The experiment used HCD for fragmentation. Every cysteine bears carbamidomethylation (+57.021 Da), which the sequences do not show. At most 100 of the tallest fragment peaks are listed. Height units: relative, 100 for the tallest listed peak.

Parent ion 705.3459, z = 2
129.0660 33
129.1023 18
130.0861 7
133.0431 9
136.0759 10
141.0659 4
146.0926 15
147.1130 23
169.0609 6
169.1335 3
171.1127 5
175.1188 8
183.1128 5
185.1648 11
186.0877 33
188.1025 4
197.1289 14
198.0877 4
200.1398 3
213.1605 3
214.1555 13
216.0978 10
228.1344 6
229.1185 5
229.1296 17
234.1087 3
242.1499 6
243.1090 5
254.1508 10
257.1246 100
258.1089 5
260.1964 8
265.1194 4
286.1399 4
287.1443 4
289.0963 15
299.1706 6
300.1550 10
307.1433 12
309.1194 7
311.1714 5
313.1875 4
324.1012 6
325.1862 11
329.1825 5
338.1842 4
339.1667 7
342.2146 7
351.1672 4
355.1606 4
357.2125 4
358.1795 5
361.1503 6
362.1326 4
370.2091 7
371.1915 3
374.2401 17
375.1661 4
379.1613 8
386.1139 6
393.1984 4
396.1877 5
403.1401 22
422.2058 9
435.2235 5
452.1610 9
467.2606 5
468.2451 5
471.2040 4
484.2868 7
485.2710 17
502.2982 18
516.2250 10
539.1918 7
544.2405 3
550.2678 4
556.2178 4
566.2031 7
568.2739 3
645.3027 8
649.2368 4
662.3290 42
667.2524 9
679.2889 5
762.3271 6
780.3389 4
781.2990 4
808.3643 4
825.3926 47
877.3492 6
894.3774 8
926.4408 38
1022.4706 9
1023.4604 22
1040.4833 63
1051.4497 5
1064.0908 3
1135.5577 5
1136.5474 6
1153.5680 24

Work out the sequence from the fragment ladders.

A neutral mass of 1408.677 Da follows from the precursor at m/z 705.3459 with charge 2+.

Here is the y series, read from the C-terminus and starting from water plus a proton (19.018):
y1 147.1130: +128.0952 = K
y2 260.1964: +113.0834 = L/I
y3 374.2401: +114.0437 = N
y4 502.2982: +128.0581 = Q
y5 662.3290: +160.0308 = C(+57.02)
y6 825.3926: +163.0636 = Y
y7 926.4408: +101.0482 = T
y8 1040.4833: +114.0425 = N
y9 1153.5680: +113.0847 = L/I
Intact peptide (MH+) less the final y ion: 256.12 = perhaps Q + Q

The b ladder begins at 1.007 (a proton) and is read from the N-terminus:
b(n) 129.0660: +128.0587 = a gap that fits Q, or A + G (order open)
b(n) 257.1246: +128.0586 = Q
b(n) 370.2091: +113.0845 = L/I

Result: (128.0587 Da)QLNTYCQNLK, incomplete where a mass is shown. L stands for leucine or isoleucine, which have the same mass.

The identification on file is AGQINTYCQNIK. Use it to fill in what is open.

128.0587 = AG (calculated 128.059)
Calculated mass 1408.677 Da; observed 1408.677 Da.

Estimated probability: 99%
Ions assigned: 147.1130 (y_1) | 260.1964 (y_2) | 374.2401 (y_3) | 502.2982 (y_4) | 662.3290 (y_5) | 825.3926 (y_6) | 926.4408 (y_7) | 1040.4833 (y_8) | 1153.5680 (y_9) | 129.0660 (b_2) | 257.1246 (b_3) | 370.2091 (b_4) | 129.1023 (y_1-H2O) | 130.0861 (y_1-NH3) | 357.2125 (y_3-NH3) | 484.2868 (y_4-H2O) | 485.2710 (y_4-NH3) | 645.3027 (y_5-NH3) | 808.3643 (y_6-NH3) | 1022.4706 (y_8-H2O) | 1023.4604 (y_8-NH3) | 1135.5577 (y_9-H2O) | 1136.5474 (y_9-NH3) | 568.2739 (b_6-NH3) | 229.1296 (a_3) | 342.2146 (a_4) | 186.0877 (GQ internal) | 188.1025 (NT-CO internal) | 198.0877 (NT-H2O internal) | 200.1398 (IN-CO internal) | 214.1555 (QI-CO internal) | 216.0978 (NT internal) | 228.1344 (IN internal) | 242.1499 (QI internal) | 243.1090 (QN internal) | 265.1194 (TY internal) | 289.0963 (CQ internal) | 299.1706 (GQI internal) | 311.1714 (INT-H2O internal) | 324.1012 (YC internal) | 329.1825 (INT internal) | 361.1503 (NTY-H2O internal) | 379.1613 (NTY internal) | 403.1401 (CQN internal) | 452.1610 (YCQ internal) | 516.2250 (CQNI internal) | 539.1918 (NTYC internal) | 566.2031 (YCQN internal) | 133.0431 (immonium C(cam)) | 136.0759 (immonium Y)